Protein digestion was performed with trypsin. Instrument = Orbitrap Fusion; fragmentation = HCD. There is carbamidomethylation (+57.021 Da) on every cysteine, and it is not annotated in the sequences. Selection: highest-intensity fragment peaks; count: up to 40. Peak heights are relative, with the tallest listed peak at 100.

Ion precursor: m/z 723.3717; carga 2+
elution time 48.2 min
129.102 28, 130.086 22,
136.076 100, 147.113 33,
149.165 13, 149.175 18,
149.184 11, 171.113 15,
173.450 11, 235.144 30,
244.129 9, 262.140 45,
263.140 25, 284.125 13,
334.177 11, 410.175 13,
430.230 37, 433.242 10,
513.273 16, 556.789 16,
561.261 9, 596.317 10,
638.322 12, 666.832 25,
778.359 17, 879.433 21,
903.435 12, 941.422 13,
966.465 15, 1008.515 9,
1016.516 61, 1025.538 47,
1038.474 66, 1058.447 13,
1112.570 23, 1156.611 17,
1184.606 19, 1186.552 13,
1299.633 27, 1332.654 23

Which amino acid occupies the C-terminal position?
K = lysine.

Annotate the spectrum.
129.102 is y1-H2O, 130.086 is y1-NH3, 136.076 is Y immonium, 147.113 is y1, 171.113 is b2, 244.129 is y2-H2O, 262.140 is y2, 284.125 is internal PAD, 334.177 is b3, 430.230 is y4, 513.273 is y9 2+, 556.789 is y10 2+, 596.317 is internal PERVN, 638.322 is y11 2+, 666.832 is y12 2+, 1008.515 is y9-NH3, 1016.516 is b9, 1025.538 is y9, 1112.570 is y10, 1156.611 is a11, 1184.606 is b11, 1299.633 is b12, 1332.654 is y12

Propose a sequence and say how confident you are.
- IGYSPERVNPADK [99%]
Likely co-fragmented peptide: YVM(+15.99)PYTDETGQK (2+), giving 263.140 is b2, 410.175 is b3, 433.242 is y4, 778.359 is y7, 941.422 is y8, 1038.474 is y9